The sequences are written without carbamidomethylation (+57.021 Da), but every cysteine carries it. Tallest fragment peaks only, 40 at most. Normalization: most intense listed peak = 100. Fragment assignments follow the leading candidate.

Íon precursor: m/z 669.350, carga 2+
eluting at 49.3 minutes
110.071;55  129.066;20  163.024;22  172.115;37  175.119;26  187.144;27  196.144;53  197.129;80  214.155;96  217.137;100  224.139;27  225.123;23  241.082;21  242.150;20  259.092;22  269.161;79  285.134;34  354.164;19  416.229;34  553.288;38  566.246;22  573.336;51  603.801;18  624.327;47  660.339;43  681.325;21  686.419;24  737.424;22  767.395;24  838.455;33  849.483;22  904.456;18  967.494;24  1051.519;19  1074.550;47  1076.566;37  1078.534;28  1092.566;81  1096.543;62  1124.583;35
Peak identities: 269.161 -> y2 +HL, 416.229 -> y3 +F, 553.288 -> y4 +H, 624.327 -> y5 +A, 838.455 -> y7 +TL, 967.494 -> y8 +E, 1096.543 -> y9 +E, 242.150 -> b2 +QI, 603.801 -> b10 2+, 1078.534 -> y9-H2O, 224.139 -> b2-H2O, 225.123 -> b2-NH3, 354.164 -> b3-NH3, 767.395 -> b7-H2O, 904.456 -> b8-H2O, 1051.519 -> b9-H2O, 214.155 -> a2, 660.339 -> p-H2O 2+, 241.082 -> int EE-H2O, 259.092 -> int EE, 285.134 -> int HF, 110.071 -> imm. H
Proposed sequence: QIEETLAHFHL [90%]
PTMs: none
Calculated mass: 1336.6776 Da
Explained intensity: 52%
Cleavages seen: 8 of 10
Protein: Hexokinase-1 (HK1, P19367)
Position in protein: 469-479
Protein's organism: Homo sapiens
Observed mass: 1336.685 Da
Residues whose order the peaks leave open: Q1-I2, T5-L6

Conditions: Biological source: Homo sapiens. Ions fragmented via HCD.